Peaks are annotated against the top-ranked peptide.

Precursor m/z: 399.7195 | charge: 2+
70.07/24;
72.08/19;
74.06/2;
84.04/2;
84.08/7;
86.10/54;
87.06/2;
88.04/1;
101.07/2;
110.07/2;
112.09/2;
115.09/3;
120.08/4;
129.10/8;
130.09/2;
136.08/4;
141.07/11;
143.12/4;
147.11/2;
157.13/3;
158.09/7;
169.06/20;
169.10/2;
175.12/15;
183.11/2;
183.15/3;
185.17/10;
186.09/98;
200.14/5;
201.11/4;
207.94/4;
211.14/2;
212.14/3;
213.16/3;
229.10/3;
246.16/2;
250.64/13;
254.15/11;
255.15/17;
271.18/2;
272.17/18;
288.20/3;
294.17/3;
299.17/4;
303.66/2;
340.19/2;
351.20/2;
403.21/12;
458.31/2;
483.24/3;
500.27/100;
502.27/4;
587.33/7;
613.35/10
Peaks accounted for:
y1 +R	175.12
y2 +P	272.17
y3 +M	403.21
y4 +P	500.27
y4++	250.64
y5 +L	613.35
b2 +AN	186.09
b3 +L	299.17
y2-NH3	255.15
y4-NH3	483.24
b2-NH3	169.06
a2	158.09
a3	271.18
int(LP-CO)	183.15
int(PM-CO)	201.11
int(LP)	211.14
int(PM)	229.10
imm(P)	70.07
imm(L/I)	86.10
imm(N)	87.06
imm(R-NH3)	112.09
Leading candidate: ANLPMPR (0.95)
Modified residues: none | Elemental formula: C34H59N11O9S | Precursor mass error: +3.3 ppm | Share of listed intensity explained: 74% | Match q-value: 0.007 | Measured neutral mass: 797.424 Da | Stretches of unproven order: A1-N2

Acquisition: Sample: Burkholderia sp. H5.7(2011). Conditions of this sample: strain: SRS-46; genome: SAMN08567954; material: cells; treatment: uranyl nitrate; dose: 1000 µM uranium; time: 1 day; medium: 4 M medium with 0.04% yeast extract. Proteolysis: trypsin. Source instrument: Q Exactive.